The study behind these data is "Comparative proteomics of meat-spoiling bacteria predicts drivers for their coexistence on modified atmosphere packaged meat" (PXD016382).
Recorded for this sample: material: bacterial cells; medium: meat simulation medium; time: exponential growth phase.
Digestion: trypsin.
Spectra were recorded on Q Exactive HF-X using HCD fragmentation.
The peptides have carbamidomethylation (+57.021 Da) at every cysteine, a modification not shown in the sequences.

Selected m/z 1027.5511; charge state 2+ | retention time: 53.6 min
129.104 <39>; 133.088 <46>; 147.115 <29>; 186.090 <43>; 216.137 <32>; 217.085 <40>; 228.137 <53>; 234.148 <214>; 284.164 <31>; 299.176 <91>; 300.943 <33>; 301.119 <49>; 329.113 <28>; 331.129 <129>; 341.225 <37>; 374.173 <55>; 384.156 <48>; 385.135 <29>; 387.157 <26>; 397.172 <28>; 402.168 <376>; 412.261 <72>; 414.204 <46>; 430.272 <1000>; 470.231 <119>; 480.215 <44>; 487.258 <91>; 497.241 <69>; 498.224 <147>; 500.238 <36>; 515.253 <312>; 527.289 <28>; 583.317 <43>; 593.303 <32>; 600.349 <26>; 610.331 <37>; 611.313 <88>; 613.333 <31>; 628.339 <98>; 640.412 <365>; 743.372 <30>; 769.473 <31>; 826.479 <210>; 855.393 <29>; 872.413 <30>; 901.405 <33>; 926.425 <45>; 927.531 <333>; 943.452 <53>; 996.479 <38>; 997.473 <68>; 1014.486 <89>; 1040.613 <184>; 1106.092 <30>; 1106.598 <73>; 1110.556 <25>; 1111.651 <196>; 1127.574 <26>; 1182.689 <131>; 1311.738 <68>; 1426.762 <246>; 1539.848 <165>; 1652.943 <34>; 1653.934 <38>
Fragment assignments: [(129.104, "y1-H2O"), (147.115, "y1"), (186.090, "int(NA)"), (216.137, "y2-H2O"), (217.085, "b2"), (234.148, "y2"), (284.164, "int(PVS)"), (299.176, "int(NAL)"), (301.119, "int(DNA)"), (331.129, "b3"), (374.173, "a4"), (384.156, "b4-H2O"), (387.157, "int(DEAA)"), (402.168, "b4"), (412.261, "y4-H2O"), (414.204, "int(DNAL)"), (430.272, "y4"), (487.258, "a5"), (497.241, "b5-H2O"), (498.224, "b5-NH3"), (515.253, "b5"), (610.331, "b6-H2O"), (611.313, "b6-NH3"), (628.339, "b6"), (640.412, "y6"), (743.372, "b7"), (826.479, "y8"), (855.393, "b8-NH3"), (872.413, "b8"), (926.425, "b9-NH3"), (927.531, "y9"), (943.452, "b9"), (996.479, "b10-H2O"), (1014.486, "b10"), (1040.613, "y10"), (1110.556, "b11-NH3"), (1111.651, "y11"), (1127.574, "b11"), (1182.689, "y12"), (1311.738, "y13"), (1426.762, "y14"), (1539.848, "y15"), (1652.943, "y16"), (1653.934, "y16 isotope")]
Leading candidate: TDNALIDEAAITGEPIPVSK
Chance of being right: 99%
Modified residues: none
Precursor mass error: +14.5 ppm
Bonds covered: 15 of 19
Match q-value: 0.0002
Observed mass: 2053.088 Da